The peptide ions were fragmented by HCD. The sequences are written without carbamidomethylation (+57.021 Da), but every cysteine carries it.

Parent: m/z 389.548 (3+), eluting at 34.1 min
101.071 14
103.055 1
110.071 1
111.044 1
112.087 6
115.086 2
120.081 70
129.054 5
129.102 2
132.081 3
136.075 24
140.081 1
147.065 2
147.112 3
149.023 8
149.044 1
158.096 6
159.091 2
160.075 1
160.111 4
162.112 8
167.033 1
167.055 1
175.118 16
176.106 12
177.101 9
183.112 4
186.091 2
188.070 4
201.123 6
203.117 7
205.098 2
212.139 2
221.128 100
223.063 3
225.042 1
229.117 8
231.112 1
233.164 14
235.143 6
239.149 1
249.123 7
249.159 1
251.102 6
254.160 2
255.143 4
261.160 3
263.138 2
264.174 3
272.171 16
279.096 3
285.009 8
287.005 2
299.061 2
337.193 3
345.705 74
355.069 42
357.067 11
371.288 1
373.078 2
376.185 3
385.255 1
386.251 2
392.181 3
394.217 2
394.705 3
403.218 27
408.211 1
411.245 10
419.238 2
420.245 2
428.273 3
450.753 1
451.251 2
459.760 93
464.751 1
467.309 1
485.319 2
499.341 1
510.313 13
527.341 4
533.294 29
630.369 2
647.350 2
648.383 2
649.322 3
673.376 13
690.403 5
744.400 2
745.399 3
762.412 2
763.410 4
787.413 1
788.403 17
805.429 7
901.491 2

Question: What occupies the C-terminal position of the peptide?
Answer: Arginine, R.

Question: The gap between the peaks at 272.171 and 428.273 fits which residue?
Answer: A difference of 156.102 is observed; it matches arginine (R), residue mass 156.101.

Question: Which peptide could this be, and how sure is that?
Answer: TFLDYVRPR
ID confidence: 0.99
Lower-ranked matches: none found

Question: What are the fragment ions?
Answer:
221.128  a2
459.760  y7^2
345.705  y5^2
120.081  imm. F
533.294  y8^2
403.218  y6^2
136.075  imm. Y
788.403  y6-NH3
272.171  y2
175.118  y1
233.164  int(FL-CO)
510.313  y4-NH3
673.376  y5-NH3
411.245  y3-NH3
229.117  int(LD)
249.123  b2
805.429  y6
251.102  int(DY-CO)
112.087  imm. R-NH3
235.143  int(YV-CO)
201.123  int(LD-CO)
690.403  y5
255.143  y2-NH3
527.341  y4
376.185  int(FLD)
337.193  y5-NH3^2
428.273  y3
394.705  y6-NH3^2
261.160  int(FL)
279.096  int(DY)
392.181  int(LDY)
264.174  y4^2
254.160  y2-H2O
901.491  y7-NH3
263.138  int(YV)
419.238  int(YVR)
394.217  y6-H2O^2
451.251  y7-NH3^2
450.753  y7-H2O^2
231.112  b2-H2O
787.413  y6-H2O

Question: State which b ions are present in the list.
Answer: b2.